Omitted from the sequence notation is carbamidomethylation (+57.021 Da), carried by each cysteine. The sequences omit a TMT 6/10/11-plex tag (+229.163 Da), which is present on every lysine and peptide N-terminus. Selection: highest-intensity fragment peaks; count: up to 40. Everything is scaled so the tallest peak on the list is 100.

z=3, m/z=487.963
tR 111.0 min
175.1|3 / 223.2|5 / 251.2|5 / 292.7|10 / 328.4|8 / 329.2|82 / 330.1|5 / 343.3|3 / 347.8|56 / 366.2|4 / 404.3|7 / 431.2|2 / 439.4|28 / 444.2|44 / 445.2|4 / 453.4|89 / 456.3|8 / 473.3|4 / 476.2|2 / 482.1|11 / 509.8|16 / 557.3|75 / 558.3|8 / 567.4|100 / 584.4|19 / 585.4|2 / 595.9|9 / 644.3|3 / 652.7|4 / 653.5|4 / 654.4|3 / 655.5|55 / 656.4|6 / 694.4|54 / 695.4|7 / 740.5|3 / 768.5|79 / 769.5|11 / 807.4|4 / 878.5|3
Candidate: LLQALHIDGPR
Estimated confidence: 0.99
PTMs: only the fixed ones; Calculated mass: 1460.8666 Da; Matched intensity: 92%; Bond coverage: 10 of 10; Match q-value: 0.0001; Source protein: Midasin (MDN1, Q9NU22); Protein positions: 3350-3360
What each peak is:
mz,ion
175.1,y1
292.7,b3²⁺
328.4,b4²⁺
329.2,y3
343.3,b1
347.8,y6²⁺
404.3,y7²⁺
444.2,y4
445.2,y4 iso1
453.4,b6²⁺
456.3,b2
482.1,p-H2O³⁺
509.8,b7²⁺
557.3,y5
558.3,y5 iso1
567.4,b8²⁺
584.4,b3
585.4,b3 iso1
595.9,b9²⁺
644.3,b10²⁺
655.5,b4
656.4,b4 iso1
694.4,y6
695.4,y6 iso1
768.5,b5
769.5,b5 iso1
807.4,y7
878.5,y8

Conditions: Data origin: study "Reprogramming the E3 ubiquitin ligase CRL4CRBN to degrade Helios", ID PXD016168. The biological source of the sample is Homo sapiens. The sample: run type: fraction series; strain: Jurkat; material: cells; health: T-cell acute lymphoblastic leukemia cell line; time: 4 hours; tmt channels: vehicle (DMSO) x3, ALV1 1 µM, ALV2 1 µM; fraction: 3. The digestion used trypsin. Acquisition: CID on Orbitrap Fusion Lumos. Fragment tolerance: 0.5 m/z.